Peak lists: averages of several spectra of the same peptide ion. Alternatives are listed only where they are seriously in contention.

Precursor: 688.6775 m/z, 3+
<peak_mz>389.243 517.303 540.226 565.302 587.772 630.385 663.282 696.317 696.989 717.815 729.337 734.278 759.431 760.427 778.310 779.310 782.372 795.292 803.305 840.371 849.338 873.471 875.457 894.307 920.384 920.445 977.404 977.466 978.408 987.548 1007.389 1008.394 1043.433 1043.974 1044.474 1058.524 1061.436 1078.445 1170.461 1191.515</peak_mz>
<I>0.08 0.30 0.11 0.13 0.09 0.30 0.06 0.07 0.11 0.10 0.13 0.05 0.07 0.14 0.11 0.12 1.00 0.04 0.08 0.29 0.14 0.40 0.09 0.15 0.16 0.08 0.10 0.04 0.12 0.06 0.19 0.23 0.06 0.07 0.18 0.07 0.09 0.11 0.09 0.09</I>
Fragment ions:
* 389.243 = y3 +TIR
* 517.303 = y5 +GA
* 630.385 = y6 +I
* 759.431 = y7 +E
* 873.471 = y8 +N
* 663.282 = b5
* 778.310 = b6 +D
* 849.338 = b7 +A
* 920.384 = b8 +A
* 977.404 = b9 +G
* 1078.445 = b10 +T
* 1191.515 = b11 +I
* 717.815 = b13++ +NE
* 1061.436 = b10-NH3
Peptide call: RYPMN[Deamidated]DAAGTINEIGATIR
Certainty: firm, 99%
PTMs: deamidation on N5
Elemental formula: C87H142N26O30S
Monoisotopic mass: 2063.0106 Da
Intensity explained: 36%
Bonds covered: 11 of 18
Order not shown by the fragments: R1-N5, G15-A16, T17-R19

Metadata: Source organism: Zea mays. Acquired with CID fragmentation.